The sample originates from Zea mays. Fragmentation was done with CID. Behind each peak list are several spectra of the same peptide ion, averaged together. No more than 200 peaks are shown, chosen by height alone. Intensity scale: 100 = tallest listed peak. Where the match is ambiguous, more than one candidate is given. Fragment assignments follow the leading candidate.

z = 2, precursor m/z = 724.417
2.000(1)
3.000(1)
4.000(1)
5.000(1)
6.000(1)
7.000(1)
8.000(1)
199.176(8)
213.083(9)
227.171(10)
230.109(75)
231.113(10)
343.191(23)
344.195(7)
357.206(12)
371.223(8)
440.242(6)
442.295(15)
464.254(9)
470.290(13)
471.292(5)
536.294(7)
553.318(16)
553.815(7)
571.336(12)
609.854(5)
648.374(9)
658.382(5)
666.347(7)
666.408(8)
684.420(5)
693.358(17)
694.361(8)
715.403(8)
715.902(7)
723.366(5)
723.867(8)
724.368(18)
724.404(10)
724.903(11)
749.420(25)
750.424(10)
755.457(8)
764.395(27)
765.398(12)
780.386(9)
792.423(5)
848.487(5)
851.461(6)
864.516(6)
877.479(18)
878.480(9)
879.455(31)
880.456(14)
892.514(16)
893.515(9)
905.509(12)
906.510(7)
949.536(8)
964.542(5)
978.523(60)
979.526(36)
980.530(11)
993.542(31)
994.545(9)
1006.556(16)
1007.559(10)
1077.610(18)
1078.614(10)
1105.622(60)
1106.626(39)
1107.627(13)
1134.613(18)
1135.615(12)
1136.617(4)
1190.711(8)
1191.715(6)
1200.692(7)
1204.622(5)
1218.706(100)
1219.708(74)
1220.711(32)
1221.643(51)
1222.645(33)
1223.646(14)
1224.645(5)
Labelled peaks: y2+ +PN at 230.109; y3+ +L at 343.191; y7+ at 693.358; y8+ +A at 764.395; y9+ +I at 877.479; y10+ +T at 978.523; y12+ +GV at 1134.613; y13+ +S at 1221.643; b2+ +LL at 227.171; b4+ +SG at 371.223; b5+ +V at 470.290; b6+ +T at 571.336; b7+ +I at 684.420; b8+ +A at 755.457; b9+ +H at 892.514; b10+ +G at 949.536; b11+ +G at 1006.556; b12+ +V at 1105.622; b12++ at 553.318; b13+ +L at 1218.706; b13++ at 609.854; b14++ +P at 658.382; y2-NH3+ at 213.083; y13-NH3+ at 1204.622; b7-H2O+ at 666.408; b13-H2O+ at 1200.692; a2+ at 199.176; a5+ at 442.295; a9+ at 864.516; a13+ at 1190.711; precursor-H2O++ at 715.403; precursor++ at 724.404; internal-LSGV at 357.206; y2+ iso1 at 231.113; y3+ iso1 at 344.195; b5+ iso1 at 471.292; b12++ iso1 at 553.815; y7+ iso1 at 694.361; precursor-H2O++ iso1 at 715.902; precursor++ iso1 at 724.903; y8+ iso1 at 765.398; y9+ iso1 at 878.480; b9+ iso1 at 893.515; y10+ iso1 at 979.526; y10+ iso2 at 980.530; b11+ iso1 at 1007.559; b12+ iso1 at 1106.626; b12+ iso2 at 1107.627; y12+ iso1 at 1135.615; y12+ iso2 at 1136.617; a13+ iso1 at 1191.715; b13+ iso1 at 1219.708; b13+ iso2 at 1220.711; y13+ iso1 at 1222.645; y13+ iso2 at 1223.646; y13+ iso3 at 1224.645
Interpretation: LLSGVTIAHGGVLPN
Est. probability: 99%
Alternatives: none in contention
PTMs: none; Chemical formula: C65H110N18O19; Monoisotopic mass: 1446.8195 Da; Explained intensity: 80%; Cleavages seen: 13 of 14; Order not fixed by the main ion series: none